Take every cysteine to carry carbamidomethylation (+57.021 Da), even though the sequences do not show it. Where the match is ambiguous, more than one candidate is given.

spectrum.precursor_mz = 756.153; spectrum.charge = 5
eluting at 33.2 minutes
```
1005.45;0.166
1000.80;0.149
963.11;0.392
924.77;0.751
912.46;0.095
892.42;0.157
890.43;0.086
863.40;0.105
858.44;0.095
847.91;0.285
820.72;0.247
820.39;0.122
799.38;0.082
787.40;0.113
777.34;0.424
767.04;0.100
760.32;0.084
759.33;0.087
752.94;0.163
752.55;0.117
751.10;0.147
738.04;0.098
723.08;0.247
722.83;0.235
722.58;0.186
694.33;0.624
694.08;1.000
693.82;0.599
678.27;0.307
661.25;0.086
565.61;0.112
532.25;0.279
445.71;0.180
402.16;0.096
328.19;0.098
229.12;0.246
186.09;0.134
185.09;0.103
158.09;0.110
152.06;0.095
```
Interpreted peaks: 532.25 is y5, 799.38 is y14²⁺, 847.91 is y15²⁺ +P, 565.61 is y15³⁺, 738.04 is y19³⁺, 767.04 is y20³⁺ +S, 820.39 is y21³⁺ +C, 863.40 is y22³⁺ +E, 892.42 is y23³⁺ +S, 924.77 is y24³⁺ +P, 963.11 is y25³⁺ +D, 1000.80 is y26³⁺ +L, 186.09 is b2 +NA, 402.16 is b4 +DT, 678.27 is b6 +FE, 777.34 is b7 +V, 890.43 is b8 +L, 1005.45 is b9 +D, 661.25 is b6-NH3, 759.33 is b7-H2O, 760.32 is b7-NH3, 158.09 is a2, 752.55 is precursor-H2O⁵⁺, 185.09 is int(PS), 229.12 is int(EV), 328.19 is int(VLD), 820.72 is y21³⁺ 13C
Hits:
#1 NADTFEVLDPSECSFLEKPPSQQSCHLKPCGAK | 90%
PTMs: only the fixed ones
Elemental formula: C161H250N44O55S3
Theoretical neutral mass: 3775.7280 Da
Share of listed intensity explained: 57%
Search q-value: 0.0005
Observed mass: 3775.729 Da
Order taken from the database: N1-A2, D3-T4, F5-E6, F15-K18, P20-K28, P29-K33

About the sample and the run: The sample was digested using trypsin. Frag. method: HCD.